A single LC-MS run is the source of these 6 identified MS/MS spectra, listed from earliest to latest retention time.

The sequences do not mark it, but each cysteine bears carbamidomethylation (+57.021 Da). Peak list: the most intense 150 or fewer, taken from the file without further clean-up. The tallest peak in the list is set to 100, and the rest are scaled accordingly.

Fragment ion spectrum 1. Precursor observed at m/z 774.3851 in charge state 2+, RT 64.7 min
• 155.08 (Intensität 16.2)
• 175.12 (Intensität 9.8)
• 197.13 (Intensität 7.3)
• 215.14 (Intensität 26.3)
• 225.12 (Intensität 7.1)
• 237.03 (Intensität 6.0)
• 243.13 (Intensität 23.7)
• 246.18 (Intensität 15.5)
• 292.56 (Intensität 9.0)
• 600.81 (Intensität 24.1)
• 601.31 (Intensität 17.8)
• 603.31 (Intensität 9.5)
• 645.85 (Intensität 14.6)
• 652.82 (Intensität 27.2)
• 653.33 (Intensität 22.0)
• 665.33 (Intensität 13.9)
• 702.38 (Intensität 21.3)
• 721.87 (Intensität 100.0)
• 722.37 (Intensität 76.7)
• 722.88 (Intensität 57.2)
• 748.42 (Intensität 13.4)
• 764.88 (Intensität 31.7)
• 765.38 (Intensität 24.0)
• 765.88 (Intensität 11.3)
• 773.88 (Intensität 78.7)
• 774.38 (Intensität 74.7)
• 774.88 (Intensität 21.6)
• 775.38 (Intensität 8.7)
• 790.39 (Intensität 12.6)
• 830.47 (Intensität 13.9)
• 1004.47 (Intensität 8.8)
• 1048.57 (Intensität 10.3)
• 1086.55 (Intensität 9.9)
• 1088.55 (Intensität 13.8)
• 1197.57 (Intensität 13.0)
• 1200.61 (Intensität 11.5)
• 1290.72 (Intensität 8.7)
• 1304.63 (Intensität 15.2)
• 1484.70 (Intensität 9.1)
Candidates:
1. ELSEEEKVEEVAR as its M+1 isotope (very high)
Bonds covered: 6 of 12
Precursor neutral mass: 1546.756 Da (M+1 peak)
Peak annotations: y1 at 175.12, y5 at 603.31, y6 at 702.38, y7 at 830.47, y9 at 1088.55, y11 at 1304.63, y11^2+ at 652.82, b2 at 243.13, b2-H2O at 225.12, a2 at 215.14, parent-H2O^2+ at 764.88, parent^2+ at 773.88, parent-H2O^2+ 13C at 765.38, parent-H2O^2+ 13C2 at 765.88, parent^2+ 13C at 774.38, parent^2+ 13C2 at 774.88

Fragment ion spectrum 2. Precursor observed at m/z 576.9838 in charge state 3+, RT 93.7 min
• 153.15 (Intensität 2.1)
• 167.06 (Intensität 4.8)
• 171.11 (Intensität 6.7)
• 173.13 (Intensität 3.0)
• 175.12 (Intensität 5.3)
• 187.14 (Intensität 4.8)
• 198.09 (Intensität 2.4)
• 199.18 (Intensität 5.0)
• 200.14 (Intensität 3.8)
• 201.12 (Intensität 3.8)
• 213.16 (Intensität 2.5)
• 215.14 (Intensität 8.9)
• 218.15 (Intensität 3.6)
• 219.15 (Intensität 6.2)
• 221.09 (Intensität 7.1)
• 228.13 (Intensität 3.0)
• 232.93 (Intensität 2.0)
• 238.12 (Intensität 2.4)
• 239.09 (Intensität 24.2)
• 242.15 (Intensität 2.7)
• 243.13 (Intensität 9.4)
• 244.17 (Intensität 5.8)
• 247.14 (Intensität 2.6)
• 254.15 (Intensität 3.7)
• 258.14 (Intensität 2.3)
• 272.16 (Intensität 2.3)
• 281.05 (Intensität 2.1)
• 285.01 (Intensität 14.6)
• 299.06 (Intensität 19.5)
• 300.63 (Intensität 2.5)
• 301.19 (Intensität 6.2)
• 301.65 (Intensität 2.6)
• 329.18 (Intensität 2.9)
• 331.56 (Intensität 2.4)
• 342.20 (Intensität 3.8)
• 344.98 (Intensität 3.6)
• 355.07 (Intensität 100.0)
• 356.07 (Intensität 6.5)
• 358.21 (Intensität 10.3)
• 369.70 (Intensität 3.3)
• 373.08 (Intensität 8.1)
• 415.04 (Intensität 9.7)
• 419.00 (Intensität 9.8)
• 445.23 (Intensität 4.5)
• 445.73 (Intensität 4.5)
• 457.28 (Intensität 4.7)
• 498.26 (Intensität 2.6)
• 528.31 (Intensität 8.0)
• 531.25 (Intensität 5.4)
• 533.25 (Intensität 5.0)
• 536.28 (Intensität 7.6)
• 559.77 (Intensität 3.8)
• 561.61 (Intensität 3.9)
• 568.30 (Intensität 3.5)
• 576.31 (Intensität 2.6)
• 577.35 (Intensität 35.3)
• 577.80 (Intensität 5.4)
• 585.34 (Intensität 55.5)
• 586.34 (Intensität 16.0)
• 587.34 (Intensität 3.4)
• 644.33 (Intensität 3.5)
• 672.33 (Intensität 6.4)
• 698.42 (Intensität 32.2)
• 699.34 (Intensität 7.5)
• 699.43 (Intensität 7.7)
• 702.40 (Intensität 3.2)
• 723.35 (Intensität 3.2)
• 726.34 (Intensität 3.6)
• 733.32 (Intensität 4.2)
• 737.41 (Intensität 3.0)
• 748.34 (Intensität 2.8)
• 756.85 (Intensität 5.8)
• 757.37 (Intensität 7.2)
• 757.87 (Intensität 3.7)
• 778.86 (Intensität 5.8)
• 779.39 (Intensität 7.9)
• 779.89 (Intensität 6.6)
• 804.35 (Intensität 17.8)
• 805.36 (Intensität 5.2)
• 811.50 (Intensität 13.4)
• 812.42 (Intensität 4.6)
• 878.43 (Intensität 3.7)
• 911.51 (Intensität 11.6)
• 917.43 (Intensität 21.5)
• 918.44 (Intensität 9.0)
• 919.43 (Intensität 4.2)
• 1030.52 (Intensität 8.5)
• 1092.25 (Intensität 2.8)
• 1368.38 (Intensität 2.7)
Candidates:
1. ICKESDAILLGAVGGPK as its M+1 isotope (very high)
Bonds covered: 10 of 16
Precursor neutral mass: 1727.930 Da (M+1 peak)
Peak annotations: y2 at 244.17, y3 at 301.19, y4 at 358.21, y5 at 457.28, y6 at 528.31, y7 at 585.34, y8 at 698.42, y9 at 811.50, b6 at 733.32, b7 at 804.35, b8 at 917.43, b9 at 1030.52, int GAV at 228.13, int LGA at 242.15, y7 13C at 586.34, y7 13C2 at 587.34, b7 13C at 805.36, b8 13C at 918.44

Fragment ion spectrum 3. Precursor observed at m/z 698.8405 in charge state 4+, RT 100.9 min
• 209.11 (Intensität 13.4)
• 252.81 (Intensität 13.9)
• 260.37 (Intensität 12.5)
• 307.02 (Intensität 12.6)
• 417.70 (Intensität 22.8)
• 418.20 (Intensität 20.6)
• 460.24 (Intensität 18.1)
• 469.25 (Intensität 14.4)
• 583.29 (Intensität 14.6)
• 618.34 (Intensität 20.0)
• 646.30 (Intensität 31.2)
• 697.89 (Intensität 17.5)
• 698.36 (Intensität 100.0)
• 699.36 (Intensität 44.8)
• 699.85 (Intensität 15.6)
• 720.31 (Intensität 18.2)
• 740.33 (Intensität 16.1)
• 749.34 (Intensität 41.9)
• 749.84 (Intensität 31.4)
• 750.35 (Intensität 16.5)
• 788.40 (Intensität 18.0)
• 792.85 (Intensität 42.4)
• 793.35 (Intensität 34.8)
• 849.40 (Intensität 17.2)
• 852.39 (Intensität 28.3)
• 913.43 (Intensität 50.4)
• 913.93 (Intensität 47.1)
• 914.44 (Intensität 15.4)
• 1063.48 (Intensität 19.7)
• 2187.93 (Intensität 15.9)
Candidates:
1. RFVTGGM[Oxidation]SLGALSPEAHETIAEACNR as its M+2 isotope (high)
Bonds covered: 8 of 25
Precursor neutral mass: 2791.333 Da (M+2 peak)
Peak annotations: y6 at 720.31, y9 at 1063.48, y13^2+ at 749.34, y14^2+ at 792.85, y15^2+ at 849.40, y17^2+ at 913.43, b6 at 618.34, b8 at 852.39, y13-H2O^2+ at 740.33, b8-H2O^2+ at 417.70, b8-H2O^2+ 13C at 418.20, y13^2+ 13C at 749.84, y13^2+ 13C2 at 750.35, y14^2+ 13C at 793.35, y17^2+ 13C at 913.93, y17^2+ 13C2 at 914.44

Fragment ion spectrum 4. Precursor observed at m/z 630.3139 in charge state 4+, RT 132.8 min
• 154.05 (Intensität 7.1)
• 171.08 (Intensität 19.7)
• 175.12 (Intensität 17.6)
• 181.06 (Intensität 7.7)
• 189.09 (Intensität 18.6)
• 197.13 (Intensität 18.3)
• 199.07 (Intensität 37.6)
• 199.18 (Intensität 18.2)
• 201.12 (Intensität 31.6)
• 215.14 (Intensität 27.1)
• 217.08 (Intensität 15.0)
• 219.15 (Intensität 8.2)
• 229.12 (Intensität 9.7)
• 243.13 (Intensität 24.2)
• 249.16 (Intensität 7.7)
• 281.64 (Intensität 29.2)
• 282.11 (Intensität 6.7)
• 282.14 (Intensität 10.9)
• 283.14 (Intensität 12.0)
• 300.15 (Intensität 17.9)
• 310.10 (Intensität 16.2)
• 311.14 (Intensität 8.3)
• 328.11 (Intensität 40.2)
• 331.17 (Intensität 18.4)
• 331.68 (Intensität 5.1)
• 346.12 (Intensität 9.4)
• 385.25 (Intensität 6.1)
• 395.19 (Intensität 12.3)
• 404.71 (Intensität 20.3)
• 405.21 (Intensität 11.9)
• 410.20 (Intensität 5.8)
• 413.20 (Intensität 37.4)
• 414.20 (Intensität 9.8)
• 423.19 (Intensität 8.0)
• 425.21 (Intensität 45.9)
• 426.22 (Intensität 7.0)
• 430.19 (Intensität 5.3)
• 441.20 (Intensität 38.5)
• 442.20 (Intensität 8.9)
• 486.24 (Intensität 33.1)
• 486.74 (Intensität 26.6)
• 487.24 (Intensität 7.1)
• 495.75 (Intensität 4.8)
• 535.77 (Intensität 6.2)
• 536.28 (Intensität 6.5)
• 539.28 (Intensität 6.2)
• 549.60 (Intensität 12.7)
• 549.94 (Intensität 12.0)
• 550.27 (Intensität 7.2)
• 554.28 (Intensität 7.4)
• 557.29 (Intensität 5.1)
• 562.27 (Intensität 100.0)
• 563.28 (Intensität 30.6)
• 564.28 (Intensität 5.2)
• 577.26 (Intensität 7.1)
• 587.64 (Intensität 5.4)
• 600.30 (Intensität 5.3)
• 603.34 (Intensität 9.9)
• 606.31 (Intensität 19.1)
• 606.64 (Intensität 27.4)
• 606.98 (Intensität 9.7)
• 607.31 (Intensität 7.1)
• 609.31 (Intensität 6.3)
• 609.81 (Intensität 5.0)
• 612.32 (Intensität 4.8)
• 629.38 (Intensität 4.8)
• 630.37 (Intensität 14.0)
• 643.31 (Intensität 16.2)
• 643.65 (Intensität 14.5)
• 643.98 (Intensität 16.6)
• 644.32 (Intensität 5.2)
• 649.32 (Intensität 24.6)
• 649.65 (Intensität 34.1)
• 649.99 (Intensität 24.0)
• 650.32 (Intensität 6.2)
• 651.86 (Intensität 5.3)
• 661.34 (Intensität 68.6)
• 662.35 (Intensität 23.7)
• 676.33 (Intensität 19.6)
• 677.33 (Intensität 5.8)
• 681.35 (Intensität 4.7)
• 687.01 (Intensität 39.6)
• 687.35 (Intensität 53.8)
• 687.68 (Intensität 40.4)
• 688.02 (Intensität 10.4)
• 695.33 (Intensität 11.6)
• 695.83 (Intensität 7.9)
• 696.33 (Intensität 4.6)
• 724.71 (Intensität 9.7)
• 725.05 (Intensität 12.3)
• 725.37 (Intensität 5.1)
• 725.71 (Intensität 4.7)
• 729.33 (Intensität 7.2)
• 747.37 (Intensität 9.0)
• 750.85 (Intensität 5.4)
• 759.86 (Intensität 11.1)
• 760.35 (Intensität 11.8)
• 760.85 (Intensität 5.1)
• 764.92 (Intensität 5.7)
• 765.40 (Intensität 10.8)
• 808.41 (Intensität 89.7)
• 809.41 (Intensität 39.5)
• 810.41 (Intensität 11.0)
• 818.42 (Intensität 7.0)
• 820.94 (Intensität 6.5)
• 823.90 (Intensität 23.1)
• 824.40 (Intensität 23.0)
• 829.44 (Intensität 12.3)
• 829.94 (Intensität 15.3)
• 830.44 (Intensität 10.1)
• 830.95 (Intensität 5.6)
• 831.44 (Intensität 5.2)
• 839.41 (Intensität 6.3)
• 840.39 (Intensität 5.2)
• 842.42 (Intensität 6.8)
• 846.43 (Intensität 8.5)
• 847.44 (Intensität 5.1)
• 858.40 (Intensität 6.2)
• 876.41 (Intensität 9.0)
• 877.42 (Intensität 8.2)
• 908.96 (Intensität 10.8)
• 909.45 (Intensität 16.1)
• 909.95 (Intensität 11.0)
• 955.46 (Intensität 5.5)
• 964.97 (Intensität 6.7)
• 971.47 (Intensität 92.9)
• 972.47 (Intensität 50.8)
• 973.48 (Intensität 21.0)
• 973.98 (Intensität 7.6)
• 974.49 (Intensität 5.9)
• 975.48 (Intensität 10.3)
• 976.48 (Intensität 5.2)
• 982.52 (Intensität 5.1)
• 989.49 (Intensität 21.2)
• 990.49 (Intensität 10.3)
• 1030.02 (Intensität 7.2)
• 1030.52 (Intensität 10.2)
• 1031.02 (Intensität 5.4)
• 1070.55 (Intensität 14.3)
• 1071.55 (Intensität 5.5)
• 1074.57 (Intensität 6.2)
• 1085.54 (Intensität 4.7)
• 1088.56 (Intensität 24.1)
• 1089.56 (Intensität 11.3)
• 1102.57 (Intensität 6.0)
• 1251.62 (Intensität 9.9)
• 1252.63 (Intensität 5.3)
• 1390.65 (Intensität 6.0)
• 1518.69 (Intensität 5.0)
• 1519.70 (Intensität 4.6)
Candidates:
1. ESEILEGLKEGDFVYFVHSYR as its M+1 isotope (very high)
Bonds covered: 16 of 20
Precursor neutral mass: 2517.226 Da (M+1 peak)
Peak annotations: y1 at 175.12, y3 at 425.21, y4 at 562.27, y4^2+ at 281.64, y5 at 661.34, y5^2+ at 331.17, y6 at 808.41, y6^2+ at 404.71, y7 at 971.47, y7^2+ at 486.24, y8^2+ at 535.77, y9^2+ at 609.31, y11^2+ at 695.33, y12 at 1518.69, y12^2+ at 759.86, y13^2+ at 823.90, y13^3+ at 549.60, y15^2+ at 908.96, y15^3+ at 606.31, y16^3+ at 649.32, y17^2+ at 1030.02, y17^3+ at 687.01, y18^3+ at 724.71, b2 at 217.08, b3 at 346.12, y9-H2O^2+ at 600.30, y12-H2O^2+ at 750.85, y16-NH3^2+ at 964.97, b2-H2O at 199.07, b3-H2O at 328.11, b4-H2O at 441.20, b5-H2O at 554.28, a2 at 189.09, int EI-CO at 215.14, int EI at 243.13, int YF-CO at 283.14, int LEG at 300.15, int YF at 311.14, int FVY at 410.20, int KEGD at 430.19, y4^2+ 13C at 282.14, y5^2+ 13C at 331.68, y6^2+ 13C at 405.21, y3 13C at 426.22, b4-H2O 13C at 442.20, y7^2+ 13C at 486.74, y7^2+ 13C2 at 487.24, y8^2+ 13C at 536.28, y13^3+ 13C at 549.94, y13^3+ 13C2 at 550.27, y4 13C at 563.28, y4 13C2 at 564.28, y15^3+ 13C at 606.64, y15^3+ 13C2 at 606.98, y15^3+ 13C3 at 607.31, y9^2+ 13C at 609.81, y16^3+ 13C at 649.65, y16^3+ 13C2 at 649.99, y16^3+ 13C3 at 650.32, y5 13C at 662.35, y17^3+ 13C at 687.35, y17^3+ 13C2 at 687.68, y17^3+ 13C3 at 688.02, y11^2+ 13C at 695.83, y11^2+ 13C2 at 696.33, y18^3+ 13C at 725.05, y12^2+ 13C at 760.35, y12^2+ 13C2 at 760.85, y6 13C at 809.41, y6 13C2 at 810.41, y13^2+ 13C at 824.40, y15^2+ 13C at 909.45, y15^2+ 13C2 at 909.95, y7 13C at 972.47, y7 13C2 at 973.48, y17^2+ 13C at 1030.52, y17^2+ 13C2 at 1031.02, y12 13C at 1519.70

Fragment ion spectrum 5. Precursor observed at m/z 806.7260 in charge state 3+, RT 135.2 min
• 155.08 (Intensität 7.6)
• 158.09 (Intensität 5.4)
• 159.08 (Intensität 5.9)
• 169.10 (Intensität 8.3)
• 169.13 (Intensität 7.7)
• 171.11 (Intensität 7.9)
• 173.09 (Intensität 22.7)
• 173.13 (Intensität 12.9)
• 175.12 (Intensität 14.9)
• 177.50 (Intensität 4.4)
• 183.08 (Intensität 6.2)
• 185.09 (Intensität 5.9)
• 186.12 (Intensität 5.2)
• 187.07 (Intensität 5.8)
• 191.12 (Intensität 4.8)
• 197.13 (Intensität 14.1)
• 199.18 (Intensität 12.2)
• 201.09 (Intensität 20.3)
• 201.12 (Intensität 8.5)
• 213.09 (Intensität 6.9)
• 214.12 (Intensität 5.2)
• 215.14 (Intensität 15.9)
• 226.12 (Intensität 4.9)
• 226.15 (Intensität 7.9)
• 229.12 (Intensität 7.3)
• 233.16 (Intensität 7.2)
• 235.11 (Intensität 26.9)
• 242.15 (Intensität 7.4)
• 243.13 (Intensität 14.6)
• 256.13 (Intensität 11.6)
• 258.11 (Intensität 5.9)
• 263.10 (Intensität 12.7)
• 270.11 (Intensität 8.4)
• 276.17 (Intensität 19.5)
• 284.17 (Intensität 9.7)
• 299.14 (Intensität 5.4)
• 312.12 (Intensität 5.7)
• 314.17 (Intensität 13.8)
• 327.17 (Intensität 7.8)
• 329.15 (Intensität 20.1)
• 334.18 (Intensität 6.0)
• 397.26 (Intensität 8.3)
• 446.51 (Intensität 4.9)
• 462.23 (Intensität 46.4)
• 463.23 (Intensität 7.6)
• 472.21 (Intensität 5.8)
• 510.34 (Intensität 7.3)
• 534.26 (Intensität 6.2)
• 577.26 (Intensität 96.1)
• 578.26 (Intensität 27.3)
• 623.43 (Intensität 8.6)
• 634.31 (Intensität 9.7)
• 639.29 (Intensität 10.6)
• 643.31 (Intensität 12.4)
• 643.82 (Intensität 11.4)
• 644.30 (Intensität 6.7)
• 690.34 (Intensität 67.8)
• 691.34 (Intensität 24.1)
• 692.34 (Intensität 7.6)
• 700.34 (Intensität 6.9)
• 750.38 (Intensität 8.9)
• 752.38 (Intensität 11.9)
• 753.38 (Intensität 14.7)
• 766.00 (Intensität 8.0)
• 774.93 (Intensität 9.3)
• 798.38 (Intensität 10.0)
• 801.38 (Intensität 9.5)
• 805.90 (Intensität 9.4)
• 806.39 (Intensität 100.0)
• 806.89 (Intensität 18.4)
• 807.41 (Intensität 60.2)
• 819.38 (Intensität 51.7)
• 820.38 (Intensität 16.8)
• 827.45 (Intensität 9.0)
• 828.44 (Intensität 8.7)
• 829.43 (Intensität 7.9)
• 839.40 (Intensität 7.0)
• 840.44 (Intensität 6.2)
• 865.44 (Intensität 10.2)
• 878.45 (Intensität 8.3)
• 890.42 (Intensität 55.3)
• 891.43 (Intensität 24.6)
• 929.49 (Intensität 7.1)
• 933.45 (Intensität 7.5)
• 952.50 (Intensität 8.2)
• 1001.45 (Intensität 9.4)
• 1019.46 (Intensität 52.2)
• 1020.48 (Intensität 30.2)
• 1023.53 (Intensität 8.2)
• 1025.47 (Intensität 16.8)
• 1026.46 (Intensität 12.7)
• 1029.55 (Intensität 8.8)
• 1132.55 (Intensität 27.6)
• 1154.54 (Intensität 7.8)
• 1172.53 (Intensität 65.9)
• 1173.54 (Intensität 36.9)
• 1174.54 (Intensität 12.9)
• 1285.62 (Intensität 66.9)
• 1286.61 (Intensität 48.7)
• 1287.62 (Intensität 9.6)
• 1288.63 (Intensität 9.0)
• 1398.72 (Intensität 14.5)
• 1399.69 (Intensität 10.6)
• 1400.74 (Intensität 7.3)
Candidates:
1. DFASLPHGEAFLIEAELDGETR as its M+1 isotope (very high)
Bonds covered: 13 of 21
Precursor neutral mass: 2417.156 Da (M+1 peak)
Peak annotations: y1 at 175.12, y2 at 276.17, y4 at 462.23, y5 at 577.26, y6 at 690.34, y7 at 819.38, y8 at 890.42, y9 at 1019.46, y10 at 1132.55, b2 at 263.10, b5 at 534.26, b10 at 1025.47, b11 at 1172.53, b12 at 1285.62, b12^2+ at 643.31, b13 at 1398.72, y1-NH3 at 158.09, y7-H2O at 801.38, y9-H2O at 1001.45, y17-H2O^2+ at 933.45, b11-H2O at 1154.54, b12-H2O^2+ at 634.31, a2 at 235.11, parent^3+ at 806.39, int AS at 159.08, int EA-CO at 173.09, int SL-CO at 173.13, int EA-H2O at 183.08, int GE at 187.07, int EA at 201.09, int SL at 201.12, int IE-CO at 215.14, int LD at 229.12, int IE at 243.13, int GEA at 258.11, int IEA at 314.17, int PHGEAF at 639.29, y4 13C at 463.23, y5 13C at 578.26, y6 13C at 691.34, y6 13C2 at 692.34, y7 13C at 820.38, y8 13C at 891.43, y9 13C at 1020.48, b11 13C at 1173.54, b11 13C2 at 1174.54

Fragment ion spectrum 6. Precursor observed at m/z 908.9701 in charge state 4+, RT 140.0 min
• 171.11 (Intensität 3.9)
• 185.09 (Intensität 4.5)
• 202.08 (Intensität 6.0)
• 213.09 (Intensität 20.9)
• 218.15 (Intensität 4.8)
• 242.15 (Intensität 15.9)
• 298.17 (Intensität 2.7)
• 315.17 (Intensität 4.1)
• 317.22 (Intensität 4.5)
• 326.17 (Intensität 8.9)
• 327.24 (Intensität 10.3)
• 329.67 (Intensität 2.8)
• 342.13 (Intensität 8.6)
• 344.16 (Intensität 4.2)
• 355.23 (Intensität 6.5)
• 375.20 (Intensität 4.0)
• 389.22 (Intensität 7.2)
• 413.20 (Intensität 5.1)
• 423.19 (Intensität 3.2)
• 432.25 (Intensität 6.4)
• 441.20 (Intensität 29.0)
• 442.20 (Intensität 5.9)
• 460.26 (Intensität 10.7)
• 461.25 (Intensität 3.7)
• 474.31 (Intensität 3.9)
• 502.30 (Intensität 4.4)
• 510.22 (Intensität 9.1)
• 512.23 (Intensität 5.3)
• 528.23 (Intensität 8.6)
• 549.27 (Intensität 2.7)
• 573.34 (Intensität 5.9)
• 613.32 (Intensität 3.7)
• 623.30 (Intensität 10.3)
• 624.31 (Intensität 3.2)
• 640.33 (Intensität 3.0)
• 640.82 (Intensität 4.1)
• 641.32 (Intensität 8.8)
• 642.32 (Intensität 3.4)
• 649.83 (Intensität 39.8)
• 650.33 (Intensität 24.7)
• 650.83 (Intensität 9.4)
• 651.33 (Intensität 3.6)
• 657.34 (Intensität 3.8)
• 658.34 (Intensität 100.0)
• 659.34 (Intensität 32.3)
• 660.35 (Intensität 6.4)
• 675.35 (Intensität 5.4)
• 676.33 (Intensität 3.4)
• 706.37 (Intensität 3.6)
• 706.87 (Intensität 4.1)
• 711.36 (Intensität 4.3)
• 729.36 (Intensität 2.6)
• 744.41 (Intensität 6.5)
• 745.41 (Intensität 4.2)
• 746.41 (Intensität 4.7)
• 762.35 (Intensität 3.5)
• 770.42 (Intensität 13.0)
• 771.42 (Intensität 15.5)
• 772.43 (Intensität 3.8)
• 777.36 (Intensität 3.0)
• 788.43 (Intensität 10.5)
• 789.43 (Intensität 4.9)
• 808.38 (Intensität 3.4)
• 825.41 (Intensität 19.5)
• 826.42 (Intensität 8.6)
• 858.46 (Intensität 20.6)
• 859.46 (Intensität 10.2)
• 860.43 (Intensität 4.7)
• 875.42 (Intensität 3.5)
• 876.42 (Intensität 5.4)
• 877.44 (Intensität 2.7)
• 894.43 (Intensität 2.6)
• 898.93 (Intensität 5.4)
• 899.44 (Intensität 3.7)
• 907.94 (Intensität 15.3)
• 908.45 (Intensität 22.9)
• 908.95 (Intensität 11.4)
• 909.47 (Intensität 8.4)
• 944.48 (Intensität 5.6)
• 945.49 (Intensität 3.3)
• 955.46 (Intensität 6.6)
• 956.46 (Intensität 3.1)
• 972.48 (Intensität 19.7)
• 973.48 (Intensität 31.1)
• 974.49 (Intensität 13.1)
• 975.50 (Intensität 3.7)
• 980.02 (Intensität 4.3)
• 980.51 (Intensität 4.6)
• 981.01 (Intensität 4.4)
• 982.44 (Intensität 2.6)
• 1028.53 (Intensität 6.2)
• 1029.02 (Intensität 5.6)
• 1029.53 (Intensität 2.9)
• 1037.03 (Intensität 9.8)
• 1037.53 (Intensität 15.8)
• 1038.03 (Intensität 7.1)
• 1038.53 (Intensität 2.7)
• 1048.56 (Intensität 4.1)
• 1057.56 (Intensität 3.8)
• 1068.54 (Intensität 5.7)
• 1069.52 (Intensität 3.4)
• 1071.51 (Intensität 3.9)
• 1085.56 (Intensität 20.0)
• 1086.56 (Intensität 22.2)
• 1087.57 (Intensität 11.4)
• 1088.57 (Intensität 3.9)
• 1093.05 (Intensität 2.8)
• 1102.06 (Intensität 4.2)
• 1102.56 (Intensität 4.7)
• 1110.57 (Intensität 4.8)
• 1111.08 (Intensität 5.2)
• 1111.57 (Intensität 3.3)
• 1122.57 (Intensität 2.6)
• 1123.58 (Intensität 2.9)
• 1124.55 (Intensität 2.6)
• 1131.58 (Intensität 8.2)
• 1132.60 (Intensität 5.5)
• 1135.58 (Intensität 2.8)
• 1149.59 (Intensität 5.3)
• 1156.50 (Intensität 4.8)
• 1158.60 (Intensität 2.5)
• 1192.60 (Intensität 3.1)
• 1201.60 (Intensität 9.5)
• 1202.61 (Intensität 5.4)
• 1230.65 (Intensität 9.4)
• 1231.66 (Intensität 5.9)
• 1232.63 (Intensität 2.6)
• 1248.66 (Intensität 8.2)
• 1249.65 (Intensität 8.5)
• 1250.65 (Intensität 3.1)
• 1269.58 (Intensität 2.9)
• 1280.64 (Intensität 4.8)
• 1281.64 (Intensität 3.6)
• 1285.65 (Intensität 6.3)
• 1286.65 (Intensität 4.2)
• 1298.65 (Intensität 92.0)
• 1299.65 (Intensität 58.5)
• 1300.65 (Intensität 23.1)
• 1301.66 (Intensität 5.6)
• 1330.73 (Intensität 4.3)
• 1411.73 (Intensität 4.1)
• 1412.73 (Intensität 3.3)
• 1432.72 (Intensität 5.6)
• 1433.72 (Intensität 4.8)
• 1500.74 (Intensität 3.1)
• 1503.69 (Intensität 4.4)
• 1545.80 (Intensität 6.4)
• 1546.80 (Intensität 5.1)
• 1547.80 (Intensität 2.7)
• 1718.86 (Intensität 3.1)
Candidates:
1. IGAIFAGGTPYTVPLKEENNFLPDLDSIPEDVAK as its M+2 isotope (very high)
Bonds covered: 21 of 33
Precursor neutral mass: 3631.851 Da (M+2 peak)
Peak annotations: y2 at 218.15, y3 at 317.22, y4 at 432.25, y6 at 658.34, y6^2+ at 329.67, y7 at 771.42, y8 at 858.46, y9 at 973.48, y10 at 1086.56, y11 at 1201.60, y12 at 1298.65, y12^2+ at 649.83, y13 at 1411.73, y13^2+ at 706.37, b2 at 171.11, b3 at 242.15, b4 at 355.23, b5 at 502.30, b6 at 573.34, b9 at 788.43, b12 at 1149.59, b13 at 1248.66, b19^2+ at 980.02, b20^2+ at 1037.03, b21^2+ at 1110.57, y6-H2O at 640.33, y6-NH3 at 641.32, y12-H2O at 1280.64, y12-H2O^2+ at 640.82, y22-H2O^2+ at 1232.63, b9-H2O at 770.42, b12-H2O at 1131.58, b13-H2O at 1230.65, b20-NH3^2+ at 1028.53, b21-NH3^2+ at 1102.06, b22-NH3^2+ at 1158.60, a4 at 327.24, a5 at 474.31, int PD-CO at 185.09, int PD at 213.09, int TVP at 298.17, int LPD at 326.17, int PED at 342.13, int NFL at 375.20, int GAIF at 389.22, int DSIP at 413.20, int PDLD at 441.20, int PEDVA at 512.23, int PDLDS at 528.23, int PDLD 13C at 442.20, y6-NH3 13C at 642.32, y12^2+ 13C at 650.33, y12^2+ 13C2 at 650.83, y12^2+ 13C3 at 651.33, y6 13C at 659.34, y6 13C2 at 660.35, y13^2+ 13C at 706.87, y7 13C at 772.43, b9 13C at 789.43, y8 13C at 859.46, y9 13C at 974.49, y9 13C2 at 975.50, b19^2+ 13C at 980.51, b19^2+ 13C2 at 981.01, b20^2+ 13C at 1037.53, b20^2+ 13C2 at 1038.03, b20^2+ 13C3 at 1038.53, y10 13C at 1087.57, y10 13C2 at 1088.57, b21-NH3^2+ 13C at 1102.56, y11 13C at 1202.61, b13-H2O 13C at 1231.66, b13 13C at 1249.65, b13 13C2 at 1250.65, y12-H2O 13C at 1281.64, y12 13C at 1299.65, y12 13C2 at 1300.65, y12 13C3 at 1301.66, y13 13C at 1412.73

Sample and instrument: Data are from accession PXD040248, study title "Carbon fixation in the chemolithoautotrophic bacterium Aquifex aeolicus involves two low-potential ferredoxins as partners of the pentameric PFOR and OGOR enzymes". Sample origin: Aquifex aeolicus. Sample conditions: strain: VF5; material: cells; medium: SME mineral medium with H2/CO2 and thiosulfate; time: late exponential phase; extract: soluble fraction. The proteins had been digested by trypsin. Precursors were fragmented using HCD; instrument: Q Exactive.